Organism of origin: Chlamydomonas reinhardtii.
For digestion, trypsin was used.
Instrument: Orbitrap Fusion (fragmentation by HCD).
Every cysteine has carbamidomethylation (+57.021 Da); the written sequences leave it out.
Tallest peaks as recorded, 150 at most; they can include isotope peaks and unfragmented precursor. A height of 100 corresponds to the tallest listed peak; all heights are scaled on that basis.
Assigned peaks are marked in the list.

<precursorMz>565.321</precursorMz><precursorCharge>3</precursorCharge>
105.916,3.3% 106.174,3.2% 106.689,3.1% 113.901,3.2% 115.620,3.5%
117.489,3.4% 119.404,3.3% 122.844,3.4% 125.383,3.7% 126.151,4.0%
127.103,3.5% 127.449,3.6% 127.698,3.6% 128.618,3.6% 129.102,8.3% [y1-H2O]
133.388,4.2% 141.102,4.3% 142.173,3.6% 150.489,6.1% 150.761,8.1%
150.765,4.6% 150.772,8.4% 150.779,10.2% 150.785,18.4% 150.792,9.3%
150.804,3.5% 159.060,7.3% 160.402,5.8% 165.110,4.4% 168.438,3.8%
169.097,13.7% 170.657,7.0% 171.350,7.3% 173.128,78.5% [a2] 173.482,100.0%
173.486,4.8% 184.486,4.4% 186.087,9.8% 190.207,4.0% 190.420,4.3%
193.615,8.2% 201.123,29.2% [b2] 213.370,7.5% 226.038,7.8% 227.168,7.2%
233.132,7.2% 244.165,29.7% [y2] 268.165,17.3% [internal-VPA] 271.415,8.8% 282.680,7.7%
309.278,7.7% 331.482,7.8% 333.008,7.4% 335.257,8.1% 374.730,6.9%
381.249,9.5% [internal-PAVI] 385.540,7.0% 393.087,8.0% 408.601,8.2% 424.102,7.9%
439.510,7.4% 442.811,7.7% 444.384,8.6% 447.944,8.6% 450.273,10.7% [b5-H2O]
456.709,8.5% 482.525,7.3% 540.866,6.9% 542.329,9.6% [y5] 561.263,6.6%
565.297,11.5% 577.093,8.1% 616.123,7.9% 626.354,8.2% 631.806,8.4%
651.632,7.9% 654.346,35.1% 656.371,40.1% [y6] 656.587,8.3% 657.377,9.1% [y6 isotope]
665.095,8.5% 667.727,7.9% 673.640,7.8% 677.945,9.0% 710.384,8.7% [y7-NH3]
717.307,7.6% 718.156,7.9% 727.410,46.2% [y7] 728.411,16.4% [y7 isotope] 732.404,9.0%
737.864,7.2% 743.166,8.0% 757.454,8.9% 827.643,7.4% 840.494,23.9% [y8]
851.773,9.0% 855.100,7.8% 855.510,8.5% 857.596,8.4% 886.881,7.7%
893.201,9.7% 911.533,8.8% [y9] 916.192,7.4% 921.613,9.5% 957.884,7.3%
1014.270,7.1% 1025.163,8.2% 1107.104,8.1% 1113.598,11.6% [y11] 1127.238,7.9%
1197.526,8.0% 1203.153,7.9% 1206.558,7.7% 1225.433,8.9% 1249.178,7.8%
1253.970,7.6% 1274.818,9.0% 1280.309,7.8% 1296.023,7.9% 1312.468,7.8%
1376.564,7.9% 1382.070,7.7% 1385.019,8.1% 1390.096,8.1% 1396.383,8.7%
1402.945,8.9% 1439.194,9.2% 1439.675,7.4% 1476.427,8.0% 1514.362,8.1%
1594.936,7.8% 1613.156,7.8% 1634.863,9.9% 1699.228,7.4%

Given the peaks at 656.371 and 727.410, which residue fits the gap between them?
Difference 71.039, in line with alanine (A) (residue mass 71.037).

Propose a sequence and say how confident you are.
TVPAVIDSALANANLPK
Conf.: 0.99
Other possibilities: none in contention

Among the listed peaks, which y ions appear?
y2, y5, y6, y7, y8, y9 and y11.

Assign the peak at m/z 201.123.
What appears at m/z 201.123 is b2, namely the first 2 residues (TV), charge 1+.

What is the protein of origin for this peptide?
beta-ketoacyl-[acyl-carrier-protein] synthase III (CHLRE_04g216950v5, A0A2K3DTB8), residues 275 to 291.

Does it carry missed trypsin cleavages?
Zero.